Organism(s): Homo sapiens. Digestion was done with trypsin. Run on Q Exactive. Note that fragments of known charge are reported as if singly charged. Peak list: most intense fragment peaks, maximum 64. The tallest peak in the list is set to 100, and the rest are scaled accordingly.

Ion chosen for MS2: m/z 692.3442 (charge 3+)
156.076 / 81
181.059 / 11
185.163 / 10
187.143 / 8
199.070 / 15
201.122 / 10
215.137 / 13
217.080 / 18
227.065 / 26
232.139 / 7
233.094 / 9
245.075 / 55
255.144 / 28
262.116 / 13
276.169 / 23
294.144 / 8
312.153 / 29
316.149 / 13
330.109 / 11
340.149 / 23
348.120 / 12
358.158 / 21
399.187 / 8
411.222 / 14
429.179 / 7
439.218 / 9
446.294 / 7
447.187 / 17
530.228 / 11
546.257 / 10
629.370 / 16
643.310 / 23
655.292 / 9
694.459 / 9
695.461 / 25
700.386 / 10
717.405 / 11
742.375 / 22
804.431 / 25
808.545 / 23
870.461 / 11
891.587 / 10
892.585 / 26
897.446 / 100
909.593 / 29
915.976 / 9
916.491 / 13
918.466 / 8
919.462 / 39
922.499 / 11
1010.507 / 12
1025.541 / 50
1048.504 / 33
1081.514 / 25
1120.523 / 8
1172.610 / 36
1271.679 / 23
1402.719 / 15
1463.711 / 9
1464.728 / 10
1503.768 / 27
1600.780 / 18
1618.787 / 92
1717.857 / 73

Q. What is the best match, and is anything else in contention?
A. EDIVDTMVFKPSDVMLVH [near certain]

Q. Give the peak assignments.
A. 156.076 y1+; 217.080 a2+; 227.065 b2-H2O+; 233.094 internal TM; 245.075 b2+; 255.144 y2+; 276.169 internal FK; 316.149 internal VDT; 330.109 internal DTM-H2O; 340.149 b3-H2O+; 348.120 internal DTM; 358.158 b3+; 399.187 internal PSDV; 439.218 b4-H2O+; 447.187 internal VDTM; 530.228 internal PSDVM; 643.310 internal PSDVML; 655.292 b6-H2O+; 897.446 y8+; 915.976 y16++; 1025.541 y9+; 1172.610 y10+; 1271.679 y11+; 1402.719 y12+; 1503.768 y13+; 1600.780 y14-H2O+; 1618.787 y14+; 1717.857 y15+

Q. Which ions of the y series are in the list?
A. y1, y2, y8, y9, y10, y11, y12, y13, y14, y15 and y16.